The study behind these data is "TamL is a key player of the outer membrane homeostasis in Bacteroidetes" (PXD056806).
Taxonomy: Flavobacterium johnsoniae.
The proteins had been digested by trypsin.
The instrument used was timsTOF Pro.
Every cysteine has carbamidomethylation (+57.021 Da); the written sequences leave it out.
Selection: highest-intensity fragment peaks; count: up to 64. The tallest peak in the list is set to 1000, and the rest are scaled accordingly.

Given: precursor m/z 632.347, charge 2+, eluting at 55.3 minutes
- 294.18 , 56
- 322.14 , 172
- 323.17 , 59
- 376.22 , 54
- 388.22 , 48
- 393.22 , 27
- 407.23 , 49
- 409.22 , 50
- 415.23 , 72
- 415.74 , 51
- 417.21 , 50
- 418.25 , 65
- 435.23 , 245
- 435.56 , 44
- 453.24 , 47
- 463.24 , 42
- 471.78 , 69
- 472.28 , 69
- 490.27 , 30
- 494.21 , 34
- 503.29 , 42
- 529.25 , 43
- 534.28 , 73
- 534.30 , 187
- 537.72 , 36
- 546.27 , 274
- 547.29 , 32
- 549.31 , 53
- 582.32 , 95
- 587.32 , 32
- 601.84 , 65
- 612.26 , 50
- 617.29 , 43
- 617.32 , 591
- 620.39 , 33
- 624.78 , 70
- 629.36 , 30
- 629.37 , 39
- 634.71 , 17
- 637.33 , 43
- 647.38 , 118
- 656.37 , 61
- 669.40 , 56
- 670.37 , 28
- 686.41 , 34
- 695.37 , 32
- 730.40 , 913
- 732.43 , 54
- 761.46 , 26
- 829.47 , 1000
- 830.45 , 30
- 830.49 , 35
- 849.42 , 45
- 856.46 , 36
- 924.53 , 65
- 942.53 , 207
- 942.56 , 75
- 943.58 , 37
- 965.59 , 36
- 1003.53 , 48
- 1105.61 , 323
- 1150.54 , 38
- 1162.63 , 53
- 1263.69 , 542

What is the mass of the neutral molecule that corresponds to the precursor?
Subtract 1.00728 from the m/z and multiply the result by 2: 1262.679 Da.

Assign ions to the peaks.
| m/z | ion |
|---|---|
| 409.22 | y3 |
| 546.27 | y4 |
| 617.32 | y5 |
| 730.40 | y6 |
| 829.47 | y7 |
| 415.23 | y7++ |
| 942.56 | y8 |
| 471.78 | y8++ |
| 1105.61 | y9 |
| 1162.63 | y10 |
| 322.14 | b3 |
| 435.23 | b4 |
| 534.30 | b5 |
| 647.38 | b6 |
| 529.25 | y4-NH3 |
| 924.53 | y8-H2O |
| 417.21 | b4-H2O |
| 629.36 | b6-H2O |
| 1263.69 | precursor |
| 376.22 | internal-YIV |

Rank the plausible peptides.
TGYIVLAHFSR 99%

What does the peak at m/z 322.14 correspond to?
It is b3 at m/z 322.14: the first 3 residues (TGY), charge 1+.